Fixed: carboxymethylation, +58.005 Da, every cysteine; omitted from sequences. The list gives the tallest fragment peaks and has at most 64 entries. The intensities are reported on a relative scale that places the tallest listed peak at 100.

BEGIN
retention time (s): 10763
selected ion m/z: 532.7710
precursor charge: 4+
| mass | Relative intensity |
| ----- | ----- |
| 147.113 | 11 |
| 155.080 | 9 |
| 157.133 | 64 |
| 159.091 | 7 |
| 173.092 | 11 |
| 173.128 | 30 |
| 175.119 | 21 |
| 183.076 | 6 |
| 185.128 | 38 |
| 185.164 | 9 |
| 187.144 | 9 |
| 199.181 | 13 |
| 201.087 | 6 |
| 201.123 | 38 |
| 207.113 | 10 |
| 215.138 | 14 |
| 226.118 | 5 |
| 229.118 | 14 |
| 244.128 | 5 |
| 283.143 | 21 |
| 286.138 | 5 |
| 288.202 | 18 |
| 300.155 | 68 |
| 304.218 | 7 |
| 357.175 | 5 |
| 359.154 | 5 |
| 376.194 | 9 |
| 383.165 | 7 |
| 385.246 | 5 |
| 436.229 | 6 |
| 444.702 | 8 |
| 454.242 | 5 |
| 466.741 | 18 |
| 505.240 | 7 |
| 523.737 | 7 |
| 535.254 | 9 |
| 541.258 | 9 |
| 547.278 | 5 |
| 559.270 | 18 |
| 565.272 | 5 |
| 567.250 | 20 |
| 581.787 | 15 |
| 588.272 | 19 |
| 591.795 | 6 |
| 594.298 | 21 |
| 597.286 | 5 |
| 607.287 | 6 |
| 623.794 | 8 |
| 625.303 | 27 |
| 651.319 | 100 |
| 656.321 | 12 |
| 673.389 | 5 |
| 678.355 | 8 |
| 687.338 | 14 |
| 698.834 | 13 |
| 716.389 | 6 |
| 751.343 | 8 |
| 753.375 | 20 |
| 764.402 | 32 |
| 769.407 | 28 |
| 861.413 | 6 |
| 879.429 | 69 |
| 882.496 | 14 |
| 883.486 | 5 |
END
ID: SLDKDPLLLSGTHVM[+15.9949]EGSGR (secure)
Precursor mass error: -3.8 ppm | Share of listed intensity explained: 29% | Backbone bonds with an ion: 12 of 19 | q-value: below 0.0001 | Precursor neutral mass: 2127.055 Da
Assignments:
201.123  b2
173.128  a2
769.407  b7
175.119  y1
567.250  y11^2
588.272  y6-CH4SO
559.270  b5
687.338  y7-CH4SO
882.496  b8
656.321  b6
541.258  b5-H2O
376.194  y4
535.254  y11-CH4SO^2
623.794  y12^2
751.343  y7
444.702  y8^2
505.240  y5
523.737  y10^2
383.165  int(SGTH)
591.795  y12-CH4SO^2
359.154  int(DKD)

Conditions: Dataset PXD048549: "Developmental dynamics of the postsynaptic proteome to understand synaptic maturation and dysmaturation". The study's record names Callithrix jacchus and Mus musculus. Sample details: health: normal; time: adult; extract: postsynaptic density fraction. Proteins were proteolysed with trypsin. Instrument used: Q Exactive HF-X. Fragmentation used: HCD.